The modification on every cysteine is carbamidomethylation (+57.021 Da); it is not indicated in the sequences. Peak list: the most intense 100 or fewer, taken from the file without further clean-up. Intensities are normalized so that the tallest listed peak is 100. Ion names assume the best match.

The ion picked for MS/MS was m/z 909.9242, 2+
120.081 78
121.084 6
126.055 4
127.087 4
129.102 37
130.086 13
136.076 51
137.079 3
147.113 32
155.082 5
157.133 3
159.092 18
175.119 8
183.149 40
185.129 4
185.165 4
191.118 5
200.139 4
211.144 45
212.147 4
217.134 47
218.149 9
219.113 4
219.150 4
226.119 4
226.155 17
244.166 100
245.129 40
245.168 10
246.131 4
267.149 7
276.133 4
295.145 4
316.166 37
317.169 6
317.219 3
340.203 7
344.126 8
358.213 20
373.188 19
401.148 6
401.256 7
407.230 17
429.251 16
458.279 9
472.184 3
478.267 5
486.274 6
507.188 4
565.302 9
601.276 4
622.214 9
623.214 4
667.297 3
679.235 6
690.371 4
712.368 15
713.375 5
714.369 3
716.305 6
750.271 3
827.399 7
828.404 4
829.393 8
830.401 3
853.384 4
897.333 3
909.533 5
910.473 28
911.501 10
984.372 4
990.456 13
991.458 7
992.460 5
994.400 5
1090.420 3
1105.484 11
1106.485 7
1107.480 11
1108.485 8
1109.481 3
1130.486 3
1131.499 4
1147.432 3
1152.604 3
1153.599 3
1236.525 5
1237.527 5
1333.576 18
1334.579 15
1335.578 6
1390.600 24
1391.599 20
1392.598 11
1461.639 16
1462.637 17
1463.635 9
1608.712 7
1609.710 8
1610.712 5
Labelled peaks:
- 147.113: y(1)+
- 244.166: y(2)+
- 407.230: y(3)+
- 478.267: y(4)+
- 565.302: y(5)+
- 712.368: y(6)+
- 827.399: y(7)+
- 990.456: y(8)+
- 1105.484: y(9)+
- 1236.525: y(10)+
- 1333.576: y(11)+
- 667.297: y(11)++
- 1390.600: y(12)+
- 1461.639: y(13)+
- 1608.712: y(14)+
- 853.384: y(15)++
- 211.144: b(2)+
- 358.213: b(3)+
- 429.251: b(4)+
- 486.274: b(5)+
- 714.369: b(7)+
- 829.393: b(8)+
- 1107.480: b(10)+
- 129.102: y(1)-H2O+
- 130.086: y(1)-NH3+
- 226.155: y(2)-H2O+
- 340.203: b(3)-H2O+
- 183.149: a(2)+
- 401.256: a(4)+
- 458.279: a(5)+
- 127.087: GP-CO internal
- 155.082: GP internal
- 191.118: FA-CO internal
- 217.134: PF-CO internal
- 219.113: FA internal
- 226.119: AGP internal
- 245.129: PF internal
- 276.133: FAG internal
- 316.166: PFA internal
- 344.126: PMD internal
- 373.188: PFAG internal
- 401.148: GPMD internal
- 507.188: PMDY internal
- 622.214: PMDYD internal
- 120.081: Imm-F
- 136.076: Imm-Y
- 121.084: Imm-F M+1
- 137.079: Imm-Y M+1
- 212.147: b(2)+ M+1
- 245.168: y(2)+ M+1
- 246.131: PF internal M+1
- 317.169: PFA internal M+1
- 623.214: PMDYD internal M+1
- 713.375: y(6)+ M+1
- 828.404: y(7)+ M+1
- 830.401: b(8)+ M+1
- 991.458: y(8)+ M+1
- 992.460: y(8)+ M+2
- 1106.485: y(9)+ M+1
- 1108.485: b(10)+ M+1
- 1109.481: b(10)+ M+2
- 1237.527: y(10)+ M+1
- 1334.579: y(11)+ M+1
- 1335.578: y(11)+ M+2
- 1391.599: y(12)+ M+1
- 1392.598: y(12)+ M+2
- 1462.637: y(13)+ M+1
- 1463.635: y(13)+ M+2
- 1609.710: y(14)+ M+1
- 1610.712: y(14)+ M+2
Suggested sequence: LPFAGPMDYDFSAYPK (near certain)
Chemical formula: C87H119N17O24S
Theoretical neutral mass: 1817.8335 Da
Mass error: +0.2 ppm
Bond coverage: 15 of 15
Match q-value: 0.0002
Observed mass: 1817.834 Da
Order not shown by the fragments: none

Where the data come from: The sample was digested using trypsin. Fragment spectra were generated by HCD and measured on Q Exactive HF.